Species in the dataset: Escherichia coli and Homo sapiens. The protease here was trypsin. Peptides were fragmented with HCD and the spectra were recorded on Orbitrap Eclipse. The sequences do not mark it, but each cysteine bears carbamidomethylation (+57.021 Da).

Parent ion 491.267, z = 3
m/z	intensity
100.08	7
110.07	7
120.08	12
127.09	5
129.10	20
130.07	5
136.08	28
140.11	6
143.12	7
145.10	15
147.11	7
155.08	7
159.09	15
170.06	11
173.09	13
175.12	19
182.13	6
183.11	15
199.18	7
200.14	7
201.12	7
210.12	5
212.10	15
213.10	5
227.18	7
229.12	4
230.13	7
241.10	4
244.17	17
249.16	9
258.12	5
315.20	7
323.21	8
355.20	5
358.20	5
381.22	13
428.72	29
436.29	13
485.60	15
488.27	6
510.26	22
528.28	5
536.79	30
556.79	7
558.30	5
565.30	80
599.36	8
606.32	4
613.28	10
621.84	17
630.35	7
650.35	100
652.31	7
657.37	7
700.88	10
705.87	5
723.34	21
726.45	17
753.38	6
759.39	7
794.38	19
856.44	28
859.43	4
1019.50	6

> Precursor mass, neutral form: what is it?
1470.779 Da = 3 × (m/z − 1.00728).

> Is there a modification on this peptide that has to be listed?
Negative.

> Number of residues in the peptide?
Its length is 14 residues.

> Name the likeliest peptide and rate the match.
  ATGLGPVDRVETTR - 99%

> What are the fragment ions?
- 145.10: a2
- 155.08: b2-H2O
- 173.09: b2
- 175.12: y1
- 201.12: int VE-CO
- 212.10: b3-H2O
- 229.12: int VE
- 381.22: y6^2
- 488.27: y8^2
- 528.28: y9-NH3^2
- 536.79: y9^2
- 556.79: y10-NH3^2
- 565.30: y10^2
- 621.84: y11^2
- 650.35: y12^2
- 700.88: y13^2
- 859.43: y7-NH3

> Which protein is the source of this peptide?
Phosphoribosylformylglycinamidine synthase (PFAS, O15067, Homo sapiens), residues 110 to 123.

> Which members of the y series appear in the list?
y1, y6, y8, y9, y10, y11, y12 and y13.